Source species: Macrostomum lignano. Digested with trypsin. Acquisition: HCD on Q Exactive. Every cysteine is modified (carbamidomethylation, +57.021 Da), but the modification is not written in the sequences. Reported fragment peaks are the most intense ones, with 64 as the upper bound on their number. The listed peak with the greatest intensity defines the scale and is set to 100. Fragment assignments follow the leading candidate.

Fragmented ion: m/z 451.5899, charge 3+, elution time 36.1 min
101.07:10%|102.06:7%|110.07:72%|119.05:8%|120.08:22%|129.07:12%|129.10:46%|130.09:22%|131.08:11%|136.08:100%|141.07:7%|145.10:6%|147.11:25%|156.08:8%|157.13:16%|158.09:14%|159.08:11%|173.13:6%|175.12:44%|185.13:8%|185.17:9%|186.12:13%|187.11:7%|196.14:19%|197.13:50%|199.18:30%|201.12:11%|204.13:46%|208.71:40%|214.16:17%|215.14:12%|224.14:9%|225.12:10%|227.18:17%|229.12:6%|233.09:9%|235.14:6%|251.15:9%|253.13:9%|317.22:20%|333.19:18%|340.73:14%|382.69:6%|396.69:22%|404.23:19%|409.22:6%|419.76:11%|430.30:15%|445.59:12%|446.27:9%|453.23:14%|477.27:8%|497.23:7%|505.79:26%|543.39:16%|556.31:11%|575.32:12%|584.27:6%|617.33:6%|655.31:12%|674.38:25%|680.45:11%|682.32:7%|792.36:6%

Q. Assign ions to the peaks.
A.
147.11 y1
204.13 y2
317.22 y3
430.30 y4
543.39 y5
680.45 y6
340.73 y6²⁺
419.76 y8²⁺
477.27 y9²⁺
505.79 y10²⁺
556.31 y11²⁺
575.32 b11²⁺
129.10 y1-H2O
130.09 y1-NH3
186.12 y2-H2O
187.11 y2-NH3
224.14 b2-H2O
225.12 b2-NH3
497.23 b5-H2O
584.27 b6-H2O
655.31 b7-H2O
792.36 b8-H2O
396.69 b8-H2O²⁺
453.23 b9-H2O²⁺
101.07 a1
214.16 a2
445.59 prec-H2O³⁺
131.08 internal-TG-CO
141.07 internal-TG-H2O
159.08 internal-TG
197.13 internal-LT-H2O
199.18 internal-LL-CO
215.14 internal-LT
227.18 internal-LL
251.15 internal-HL
409.22 internal-SAHL
110.07 immonium H

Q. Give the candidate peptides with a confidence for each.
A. QLTGDSAHLLLGK
Certainty: almost certain, 99%
Other candidates: -

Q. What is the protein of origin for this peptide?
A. glutathione transferase (BOX15_Mlig001320g1, A0A267E6T6), residues 144 to 156.

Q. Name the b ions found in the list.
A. b11.

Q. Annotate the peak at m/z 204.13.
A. The peak at m/z 204.13 comes from y2, that is, the last 2 residues (GK), charge 1+.

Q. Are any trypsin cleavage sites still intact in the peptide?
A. None were missed.